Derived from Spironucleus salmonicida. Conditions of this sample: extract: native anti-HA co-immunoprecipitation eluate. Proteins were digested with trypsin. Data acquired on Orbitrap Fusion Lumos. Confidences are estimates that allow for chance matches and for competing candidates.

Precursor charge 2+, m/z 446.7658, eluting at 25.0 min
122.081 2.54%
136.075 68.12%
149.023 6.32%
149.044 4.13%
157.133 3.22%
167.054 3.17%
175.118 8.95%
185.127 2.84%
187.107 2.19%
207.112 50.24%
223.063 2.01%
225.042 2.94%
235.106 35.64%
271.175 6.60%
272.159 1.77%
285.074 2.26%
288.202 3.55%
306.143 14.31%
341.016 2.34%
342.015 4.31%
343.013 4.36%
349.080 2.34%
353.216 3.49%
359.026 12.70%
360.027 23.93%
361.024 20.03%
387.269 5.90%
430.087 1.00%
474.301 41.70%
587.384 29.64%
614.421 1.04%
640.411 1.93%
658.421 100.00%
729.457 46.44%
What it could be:
1. YAALSVIR: 0.99
Modifications: none
Elemental formula: C41H69N11O11
Error: -0.8 ppm
Explained intensity: 81%
Bond coverage: 7 of 7
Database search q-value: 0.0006
Order not shown by the fragments: none
Fragment matches:
122.081 2.54% "n/a"
136.075 68.12% "Y immonium"
149.023 6.32% "n/a"
149.044 4.13% "n/a"
157.133 3.22% "internal AL-CO"
167.054 3.17% "n/a"
175.118 8.95% "y1"
185.127 2.84% "internal AL"
187.107 2.19% "internal SV"
207.112 50.24% "a2"
223.063 2.01% "n/a"
225.042 2.94% "n/a"
235.106 35.64% "b2"
271.175 6.60% "y2-NH3"
272.159 1.77% "internal ALS"
285.074 2.26% "n/a"
288.202 3.55% "y2"
306.143 14.31% "b3"
341.016 2.34% "n/a"
342.015 4.31% "n/a"
343.013 4.36% "n/a"
349.080 2.34% "n/a"
353.216 3.49% "n/a"
359.026 12.70% "n/a"
360.027 23.93% "n/a"
361.024 20.03% "n/a"
387.269 5.90% "y3"
430.087 1.00% "n/a"
474.301 41.70% "y4"
587.384 29.64% "y5"
614.421 1.04% "n/a"
640.411 1.93% "y6-H2O"
658.421 100.00% "y6"
729.457 46.44% "y7"